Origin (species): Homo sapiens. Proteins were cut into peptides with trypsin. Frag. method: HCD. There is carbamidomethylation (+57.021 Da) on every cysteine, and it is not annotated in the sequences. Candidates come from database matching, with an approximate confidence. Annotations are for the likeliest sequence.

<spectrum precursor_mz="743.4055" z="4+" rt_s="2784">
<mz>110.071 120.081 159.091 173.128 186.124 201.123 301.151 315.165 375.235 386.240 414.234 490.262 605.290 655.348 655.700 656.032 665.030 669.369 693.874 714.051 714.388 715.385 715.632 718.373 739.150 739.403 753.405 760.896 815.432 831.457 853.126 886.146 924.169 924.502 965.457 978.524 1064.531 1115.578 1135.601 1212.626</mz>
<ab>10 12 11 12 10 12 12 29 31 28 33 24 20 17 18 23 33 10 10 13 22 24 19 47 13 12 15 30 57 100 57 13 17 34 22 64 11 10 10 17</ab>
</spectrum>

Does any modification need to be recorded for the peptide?
No, none.

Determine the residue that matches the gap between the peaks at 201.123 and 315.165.
Here the gap is 114.042, a match for asparagine (N) with its residue mass of 114.043.

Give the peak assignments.
375.235 is y3 +ISR | 490.262 is y4 +D | 605.290 is y5 +D | 718.373 is y6 +L | 831.457 is y7 +I | 978.524 is y8 +F | 1115.578 is y9 +H | 1212.626 is y10 +P | 655.348 is y11++ +P | 760.896 is y14++ +PGG | 753.405 is y20+++ | 815.432 is y21+++ +W | 853.126 is y22+++ +I | 886.146 is y23+++ +V | 924.169 is y24+++ +N | 201.123 is b2 +LS | 315.165 is b3 +N | 414.234 is b4 +V | 669.369 is b11++ | 665.030 is b18+++ | 714.051 is b19+++ +F | 173.128 is a2 | 386.240 is a4 | 739.150 is prec-NH3++++ | 301.151 is int SNV | 110.071 is immonium H | 120.081 is immonium F | 159.091 is immonium W | 714.388 is b19+++ M+1 | 739.403 is prec-NH3++++ M+1 | 924.502 is y24+++ M+1

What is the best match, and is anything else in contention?
LSNVIWKRPQDLPGGPPHFILDDISR - firm

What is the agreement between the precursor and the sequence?
The theoretical value, m/z 743.4042, yields a relative error of +1.8 ppm.

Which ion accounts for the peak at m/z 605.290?
The peak at m/z 605.290 belongs to y5, i.e. the last 5 residues (DDISR), charge 1+.

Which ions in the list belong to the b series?
b2, b3, b4, b11, b18 and b19.